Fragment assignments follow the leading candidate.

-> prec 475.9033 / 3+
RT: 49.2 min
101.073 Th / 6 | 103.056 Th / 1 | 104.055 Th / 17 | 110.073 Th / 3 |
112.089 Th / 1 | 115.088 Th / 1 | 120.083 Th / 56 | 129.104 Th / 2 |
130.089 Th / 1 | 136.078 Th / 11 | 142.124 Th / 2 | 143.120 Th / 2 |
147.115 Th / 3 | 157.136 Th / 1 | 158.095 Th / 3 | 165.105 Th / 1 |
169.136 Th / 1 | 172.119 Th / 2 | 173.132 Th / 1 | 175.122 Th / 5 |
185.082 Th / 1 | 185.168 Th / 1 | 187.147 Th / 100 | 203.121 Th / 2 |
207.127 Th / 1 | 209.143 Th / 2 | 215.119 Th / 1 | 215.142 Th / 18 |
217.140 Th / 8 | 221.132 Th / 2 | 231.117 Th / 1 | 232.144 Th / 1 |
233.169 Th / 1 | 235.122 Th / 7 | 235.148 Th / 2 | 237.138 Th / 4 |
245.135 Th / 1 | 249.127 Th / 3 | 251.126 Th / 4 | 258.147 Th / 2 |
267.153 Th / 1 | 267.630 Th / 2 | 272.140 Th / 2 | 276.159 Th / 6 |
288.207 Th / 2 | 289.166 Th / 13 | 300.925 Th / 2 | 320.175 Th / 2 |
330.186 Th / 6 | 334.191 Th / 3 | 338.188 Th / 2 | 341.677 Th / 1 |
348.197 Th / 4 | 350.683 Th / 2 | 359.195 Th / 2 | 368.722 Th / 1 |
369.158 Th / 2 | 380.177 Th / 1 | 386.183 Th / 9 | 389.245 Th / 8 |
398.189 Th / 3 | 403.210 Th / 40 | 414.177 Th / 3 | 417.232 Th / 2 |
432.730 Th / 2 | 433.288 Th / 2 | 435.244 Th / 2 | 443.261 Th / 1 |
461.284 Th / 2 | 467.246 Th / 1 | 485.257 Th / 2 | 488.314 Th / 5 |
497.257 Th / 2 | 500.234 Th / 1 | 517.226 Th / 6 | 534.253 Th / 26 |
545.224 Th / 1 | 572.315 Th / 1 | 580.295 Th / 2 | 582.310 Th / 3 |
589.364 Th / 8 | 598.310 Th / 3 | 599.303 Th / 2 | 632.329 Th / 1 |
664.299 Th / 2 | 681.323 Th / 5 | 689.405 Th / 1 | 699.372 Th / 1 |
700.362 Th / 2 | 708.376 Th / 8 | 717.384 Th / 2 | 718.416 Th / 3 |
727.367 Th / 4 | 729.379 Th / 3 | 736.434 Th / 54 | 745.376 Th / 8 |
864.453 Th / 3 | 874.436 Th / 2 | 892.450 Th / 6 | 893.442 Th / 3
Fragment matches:
- y1, 175.12
- y2, 232.14
- y3, 289.17
- y4, 403.21
- y5, 534.25
- y5++, 267.63
- y6, 681.32
- b3, 398.19
- b4, 497.26
- b5, 598.31
- b6, 745.38
- b7, 892.45
- y1-NH3, 158.10
- y2-NH3, 215.12
- y3-NH3, 272.14
- y4-NH3, 386.18
- y5-NH3, 517.23
- y6-NH3, 664.30
- b3-H2O, 380.18
- b5-H2O, 580.30
- b6-H2O, 727.37
- b7-H2O, 874.44
- a6, 717.38
- a7, 864.45
- internal HVT-H2O, 320.18
- internal VTF-H2O, 330.19
- internal PHV, 334.19
- internal HVT, 338.19
- internal VTF, 348.20
- internal PHVT, 435.24
- internal HVTF, 485.26
- internal PHVTF, 582.31
- internal PHVTFF, 729.38
- immonium M, 104.06
- immonium H, 110.07
- immonium R-NH3, 112.09
- immonium F, 120.08
- immonium Y, 136.08
Rank 1: YPHVTFFMNGGR (firm)
Modifications: none
Formula: C66H92N18O16S
Monoisotopic mass: 1424.6659 Da
Mass error: +15.5 ppm
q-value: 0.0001
Measured neutral mass: 1424.688 Da
Residues the ladder does not order: Y1-H3
Apparently also in the isolation window: TIFTVIEK (2+), giving y1 147.12, b2 215.14, y2 276.16, y3 389.25, y4 488.31, y5 589.36, y6 736.43

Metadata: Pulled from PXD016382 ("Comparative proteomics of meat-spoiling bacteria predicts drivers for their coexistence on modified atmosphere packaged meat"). Conditions of this sample: material: bacterial cells; medium: meat simulation medium; time: exponential growth phase. The protease here was trypsin. The instrument in this experiment was Q Exactive HF-X; ions were fragmented by HCD.